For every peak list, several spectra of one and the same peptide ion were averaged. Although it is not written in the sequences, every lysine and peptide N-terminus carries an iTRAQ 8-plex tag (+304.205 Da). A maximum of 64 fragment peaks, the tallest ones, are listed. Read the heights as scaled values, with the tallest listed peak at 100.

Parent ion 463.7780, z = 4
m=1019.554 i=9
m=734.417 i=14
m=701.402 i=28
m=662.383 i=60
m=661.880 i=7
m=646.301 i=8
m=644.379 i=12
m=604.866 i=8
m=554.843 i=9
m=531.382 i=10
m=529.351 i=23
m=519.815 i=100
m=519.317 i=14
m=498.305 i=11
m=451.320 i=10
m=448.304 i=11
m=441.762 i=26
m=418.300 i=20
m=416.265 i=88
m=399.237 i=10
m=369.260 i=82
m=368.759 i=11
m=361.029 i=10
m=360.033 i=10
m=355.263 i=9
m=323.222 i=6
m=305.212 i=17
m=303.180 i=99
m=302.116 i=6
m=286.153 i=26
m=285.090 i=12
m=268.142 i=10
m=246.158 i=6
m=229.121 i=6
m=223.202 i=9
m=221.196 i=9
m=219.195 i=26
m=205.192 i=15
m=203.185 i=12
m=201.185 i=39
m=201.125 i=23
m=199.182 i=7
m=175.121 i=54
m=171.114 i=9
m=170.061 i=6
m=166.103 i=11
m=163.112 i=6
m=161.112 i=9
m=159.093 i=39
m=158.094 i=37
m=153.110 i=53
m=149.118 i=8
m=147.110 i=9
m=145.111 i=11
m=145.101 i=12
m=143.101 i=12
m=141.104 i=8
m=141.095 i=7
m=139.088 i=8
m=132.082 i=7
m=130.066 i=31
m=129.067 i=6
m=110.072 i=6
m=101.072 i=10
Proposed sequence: KWDLGDIIGAR, probability 0.99
Calculated mass: 1851.0828 Da
Cleavages seen: 9 of 10
Source protein: Lysine--tRNA ligase, heat inducible (lysU, P0A8N5)
Organism: Escherichia coli
Residues the ladder does not order: W2-D3
Peak labels:
101.072  internal GA-CO
129.067  internal GA
158.094  y1-NH3+
159.093  imm. W
171.114  internal LG
175.121  y1+
201.125  internal DL-CO
229.121  internal DL
246.158  y2+
286.153  y3-NH3+
302.116  internal WD
303.180  y3+
305.212  intact tag
369.260  b1++
399.237  y4-NH3+
416.265  y4+
519.815  b3++
529.351  y5+
604.866  b5++
644.379  y6+
662.383  b6++
701.402  y7+

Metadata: Sample organism: Escherichia coli. Frag. method: HCD.